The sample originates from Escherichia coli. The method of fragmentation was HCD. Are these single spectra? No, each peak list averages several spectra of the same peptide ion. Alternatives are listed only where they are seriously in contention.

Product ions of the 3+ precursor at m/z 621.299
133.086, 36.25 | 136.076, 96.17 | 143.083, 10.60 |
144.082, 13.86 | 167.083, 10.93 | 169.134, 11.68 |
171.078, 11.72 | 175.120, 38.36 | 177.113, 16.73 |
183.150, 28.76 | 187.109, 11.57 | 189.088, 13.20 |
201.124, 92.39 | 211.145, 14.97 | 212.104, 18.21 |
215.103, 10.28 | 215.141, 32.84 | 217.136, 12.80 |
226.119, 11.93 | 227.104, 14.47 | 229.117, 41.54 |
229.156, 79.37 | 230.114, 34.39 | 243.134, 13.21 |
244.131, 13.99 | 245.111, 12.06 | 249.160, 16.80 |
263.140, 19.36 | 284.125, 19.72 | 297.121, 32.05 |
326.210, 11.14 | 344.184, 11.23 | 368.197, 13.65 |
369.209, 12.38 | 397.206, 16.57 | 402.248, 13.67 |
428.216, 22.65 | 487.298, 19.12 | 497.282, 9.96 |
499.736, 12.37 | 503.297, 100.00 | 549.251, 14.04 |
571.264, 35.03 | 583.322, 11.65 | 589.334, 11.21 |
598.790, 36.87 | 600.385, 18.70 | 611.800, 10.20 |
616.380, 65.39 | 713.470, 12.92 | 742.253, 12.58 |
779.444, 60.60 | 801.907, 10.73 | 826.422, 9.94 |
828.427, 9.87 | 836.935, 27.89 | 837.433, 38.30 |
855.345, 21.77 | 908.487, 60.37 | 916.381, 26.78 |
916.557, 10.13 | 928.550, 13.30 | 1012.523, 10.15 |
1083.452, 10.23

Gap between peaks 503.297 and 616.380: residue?
Observed 113.083, residue mass 113.084, matched to leucine or isoleucine (L/I).

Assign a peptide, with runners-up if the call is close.
DILC[+119.0041]QYVEYITNIR (0.99)

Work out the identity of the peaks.
y(4) (503.30) | Y immonium (136.08) | a(2) (201.12) | y(5) (616.38) | y(6) (779.44) | y(7) (908.49) | b(2) (229.12) | y(1) (175.12) | b(6) (855.35) | y(3) (402.25) | b(8) (1083.45)

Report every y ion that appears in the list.
y1, y3, y4, y5, y6 and y7.

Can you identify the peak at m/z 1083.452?
m/z 1083.452 = b(8); the first 8 residues (DILCQYVE), charge 1+.

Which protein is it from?
Ribonucleoside-diphosphate reductase 1 subunit beta (nrdB, P69924), residues 303 to 316.